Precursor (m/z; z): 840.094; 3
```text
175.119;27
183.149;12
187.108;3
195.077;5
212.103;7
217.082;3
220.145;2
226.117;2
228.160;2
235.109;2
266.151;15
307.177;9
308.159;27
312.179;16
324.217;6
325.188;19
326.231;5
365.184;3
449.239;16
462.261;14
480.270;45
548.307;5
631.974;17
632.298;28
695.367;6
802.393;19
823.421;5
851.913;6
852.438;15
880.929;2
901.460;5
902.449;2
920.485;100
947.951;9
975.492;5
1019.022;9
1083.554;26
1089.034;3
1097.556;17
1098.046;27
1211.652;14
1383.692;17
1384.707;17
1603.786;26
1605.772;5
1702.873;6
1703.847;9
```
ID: NPLGTSFVVGYGDKYPQFVHHR
Probability: 99%
Modifications: none | Molecular formula: C117H168N32O31 | Calculated mass: 2517.2553 Da | Share of listed intensity explained: 62% | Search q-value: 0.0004 | Measured neutral mass: 2517.260 Da | Order not fixed by the main ion series: N1-P2, G4-F7, G10-Y11, G12-D13
What each peak is:
920.49,y7
175.12,y1
308.16,b3-NH3
1083.55,y8
1603.79,y13
325.19,b3
802.39,y13²⁺
1384.71,y11 13C
1383.69,y11
1097.56,y19²⁺
449.24,y3
312.18,y2
1211.65,y9
307.18,b3-H2O
212.10,b2
1702.87,y14
695.37,y5
823.42,y6
195.08,b2-NH3
548.31,y4
901.46,y15²⁺
365.18,b4-NH3
1089.03,y19-NH3²⁺
235.11,int(SF)
226.12,int(PQ)

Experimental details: The sample originates from Arabidopsis thaliana. Sample details: strain: Col-0; material: roots; treatment: naphthyl acetic acid; dose: 5 µM; time: 3 days after treatment (17 days growth); medium: 0.3x Murashige and Skoog, 1% sucrose, liquid; extract: anti-GFP co-immunoprecipitation of crosslinked microsomes. Proteins were subjected to digestion with trypsin. Mass spectrometer: Q Exactive.